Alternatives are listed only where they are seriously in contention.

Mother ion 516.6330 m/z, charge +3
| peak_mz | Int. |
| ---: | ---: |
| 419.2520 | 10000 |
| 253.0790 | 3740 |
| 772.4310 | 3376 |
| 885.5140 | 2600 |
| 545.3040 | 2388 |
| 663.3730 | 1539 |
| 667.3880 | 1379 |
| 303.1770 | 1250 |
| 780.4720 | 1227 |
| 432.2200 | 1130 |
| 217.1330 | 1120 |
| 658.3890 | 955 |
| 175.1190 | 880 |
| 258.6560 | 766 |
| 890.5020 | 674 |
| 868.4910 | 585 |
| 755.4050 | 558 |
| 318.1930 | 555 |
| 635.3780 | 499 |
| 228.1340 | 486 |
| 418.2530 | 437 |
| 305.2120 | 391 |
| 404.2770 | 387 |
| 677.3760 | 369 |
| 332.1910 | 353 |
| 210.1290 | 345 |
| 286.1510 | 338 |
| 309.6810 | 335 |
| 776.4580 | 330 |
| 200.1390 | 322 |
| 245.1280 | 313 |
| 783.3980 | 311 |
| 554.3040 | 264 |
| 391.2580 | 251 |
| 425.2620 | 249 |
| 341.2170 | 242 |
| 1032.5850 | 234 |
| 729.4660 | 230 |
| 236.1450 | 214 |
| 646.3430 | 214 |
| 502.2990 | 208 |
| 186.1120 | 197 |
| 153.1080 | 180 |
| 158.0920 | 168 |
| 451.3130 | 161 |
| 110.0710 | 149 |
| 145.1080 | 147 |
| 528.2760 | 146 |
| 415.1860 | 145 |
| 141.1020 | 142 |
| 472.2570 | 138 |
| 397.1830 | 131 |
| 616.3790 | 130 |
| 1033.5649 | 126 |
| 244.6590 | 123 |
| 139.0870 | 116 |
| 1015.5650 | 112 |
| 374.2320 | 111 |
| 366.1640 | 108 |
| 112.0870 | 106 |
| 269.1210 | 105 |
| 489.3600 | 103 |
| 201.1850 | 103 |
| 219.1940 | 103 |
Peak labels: 175.1190 = y1 | 303.1770 = y2 | 432.2200 = y3 | 545.3040 = y4 | 658.3890 = y5 | 772.4310 = y6 | 885.5140 = y7 | 1032.5850 = y8 | 419.2520 = b1 | 663.3730 = b3 | 776.4580 = b4 | 890.5020 = b5 | 158.0920 = y1-NH3 | 286.1510 = y2-NH3 | 528.2760 = y4-NH3 | 755.4050 = y6-NH3 | 868.4910 = y7-NH3 | 1015.5650 = y8-NH3 | 646.3430 = b3-NH3 | 391.2580 = a1 | 635.3780 = a3 | 200.1390 = LN-CO internal | 217.1330 = PF-CO internal | 228.1340 = LN internal | 245.1280 = PF internal | 341.2170 = LNL internal | 472.2570 = PFLN internal | 112.0870 = imm R-NH3 | 305.2120 = whole tag
Leading candidate: [iTRAQ8plex]-NPFLNLLEQR
How sure: 99%
Theoretical neutral mass: 1546.8774 Da
Error: -0.2 ppm
Matched intensity: 70%
Bond coverage: 9 of 9
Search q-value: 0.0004
From protein: Uncharacterized protein (PHATRDRAFT_49264, B7GA13)
Position in protein: 1899-1908
Protein's organism: Phaeodactylum tricornutum
Observed mass: 1546.877 Da

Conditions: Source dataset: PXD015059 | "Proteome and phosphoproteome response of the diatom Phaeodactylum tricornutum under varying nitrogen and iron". Organism: Phaeodactylum tricornutum. The protein sample was treated with trypsin for digestion. Acquisition was done on LTQ Orbitrap Velos.